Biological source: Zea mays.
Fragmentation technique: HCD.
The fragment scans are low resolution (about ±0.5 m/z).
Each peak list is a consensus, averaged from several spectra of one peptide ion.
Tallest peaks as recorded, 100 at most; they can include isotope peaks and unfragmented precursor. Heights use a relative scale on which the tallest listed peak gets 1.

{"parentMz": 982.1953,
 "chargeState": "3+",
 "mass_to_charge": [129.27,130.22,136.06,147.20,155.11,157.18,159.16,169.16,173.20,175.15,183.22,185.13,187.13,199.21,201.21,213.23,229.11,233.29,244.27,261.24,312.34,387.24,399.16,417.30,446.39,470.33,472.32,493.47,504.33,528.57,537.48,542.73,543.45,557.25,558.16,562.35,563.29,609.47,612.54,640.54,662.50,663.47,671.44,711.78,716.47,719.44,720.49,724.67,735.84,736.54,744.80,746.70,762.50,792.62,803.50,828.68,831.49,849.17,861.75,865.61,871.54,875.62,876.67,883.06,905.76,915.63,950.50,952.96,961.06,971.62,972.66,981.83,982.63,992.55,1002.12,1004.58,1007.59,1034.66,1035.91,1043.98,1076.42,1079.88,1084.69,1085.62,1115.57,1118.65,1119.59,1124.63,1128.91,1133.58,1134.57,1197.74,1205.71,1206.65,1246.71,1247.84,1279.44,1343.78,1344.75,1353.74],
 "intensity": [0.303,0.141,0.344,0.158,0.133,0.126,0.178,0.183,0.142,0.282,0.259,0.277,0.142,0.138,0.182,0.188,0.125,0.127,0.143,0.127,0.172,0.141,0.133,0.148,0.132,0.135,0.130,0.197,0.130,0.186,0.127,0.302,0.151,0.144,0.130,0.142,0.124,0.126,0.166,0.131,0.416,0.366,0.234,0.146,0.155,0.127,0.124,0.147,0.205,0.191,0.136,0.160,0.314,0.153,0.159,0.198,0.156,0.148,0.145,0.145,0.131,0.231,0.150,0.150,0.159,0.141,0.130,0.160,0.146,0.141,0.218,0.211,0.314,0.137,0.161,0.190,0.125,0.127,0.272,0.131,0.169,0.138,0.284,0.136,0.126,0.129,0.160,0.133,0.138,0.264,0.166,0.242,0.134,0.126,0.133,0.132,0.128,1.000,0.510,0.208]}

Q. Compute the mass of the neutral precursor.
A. 2943.564 Da, which is the difference m/z − 1.00728 multiplied by 3.

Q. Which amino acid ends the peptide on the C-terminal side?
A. That is arginine (R).

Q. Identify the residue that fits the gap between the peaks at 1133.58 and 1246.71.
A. The interval measures 113.13 and matches leucine or isoleucine (L/I), residue mass 113.08.

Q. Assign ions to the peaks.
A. y1-H2O 157.18 | W immonium 159.16 | y1 175.15 | b2 213.23 | b3 312.34 | b9^2 493.47 | b10^2 542.73 | y4 562.35 | b13-H2O^2 662.50 | b13^2 671.44 | y6 762.50 | b8 871.54 | y7 875.62 | y7 M+1 876.67 | y8 1004.58 | b19^2 1035.91 | b10 1084.69 | b10 M+1 1085.62 | y9-H2O 1115.57 | y9 1133.58 | y9 M+1 1134.57 | b11 1197.74 | y10 1246.71 | y11 1343.78 | y11 M+1 1344.75

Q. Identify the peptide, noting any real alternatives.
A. {"IVVVHHVSNVLGSM[Oxidation]LPIEEIVTWSNR": "99%"}